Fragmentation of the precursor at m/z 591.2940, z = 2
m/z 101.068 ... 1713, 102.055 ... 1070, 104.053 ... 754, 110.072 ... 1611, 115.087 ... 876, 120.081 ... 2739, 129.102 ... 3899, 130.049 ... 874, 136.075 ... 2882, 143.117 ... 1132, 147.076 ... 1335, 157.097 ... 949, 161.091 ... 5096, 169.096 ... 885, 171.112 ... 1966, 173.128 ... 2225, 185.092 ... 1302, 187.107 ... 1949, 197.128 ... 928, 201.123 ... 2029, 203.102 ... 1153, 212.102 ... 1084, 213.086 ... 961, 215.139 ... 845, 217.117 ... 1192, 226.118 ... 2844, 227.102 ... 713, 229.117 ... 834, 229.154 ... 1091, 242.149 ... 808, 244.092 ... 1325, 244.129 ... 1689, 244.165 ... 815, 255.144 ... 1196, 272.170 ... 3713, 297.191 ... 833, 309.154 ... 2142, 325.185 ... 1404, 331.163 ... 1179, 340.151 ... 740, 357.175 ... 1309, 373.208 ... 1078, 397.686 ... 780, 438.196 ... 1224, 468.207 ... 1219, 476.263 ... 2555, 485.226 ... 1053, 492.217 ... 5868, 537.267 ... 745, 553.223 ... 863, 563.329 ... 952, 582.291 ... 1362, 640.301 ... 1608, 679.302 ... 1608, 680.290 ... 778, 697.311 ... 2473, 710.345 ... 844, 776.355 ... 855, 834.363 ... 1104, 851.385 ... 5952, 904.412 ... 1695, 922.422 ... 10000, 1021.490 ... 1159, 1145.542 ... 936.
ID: QLDQPDPGAVAA
Confidence in the match: 0.99
Chemical formula: C50H80N14O19; Calculated monoisotopic mass: 1180.5724 Da; Precursor error: +0.9 ppm; Matched intensity: 38%; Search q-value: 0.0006; Organism: Mus musculus
Identified fragments: y2 161.091, internal PGA 226.118, b2 242.149, internal PGAV 325.185, b3-NH3 340.151, b3 357.175, internal QPDP 438.196, b4-NH3 468.207, internal PDPGAV 537.267, b5 582.291, b6-H2O 679.302, b6-NH3 680.290, b6 697.311, b7-H2O 776.355, b8-NH3 834.363, b8 851.385, b9-H2O 904.412, b9 922.422, b10 1021.490

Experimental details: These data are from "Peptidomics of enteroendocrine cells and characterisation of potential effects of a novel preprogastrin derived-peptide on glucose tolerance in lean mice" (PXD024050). Biological source: Mus musculus. The peptides were analyzed without enzymatic digestion. The mass spectrometer was Q Exactive.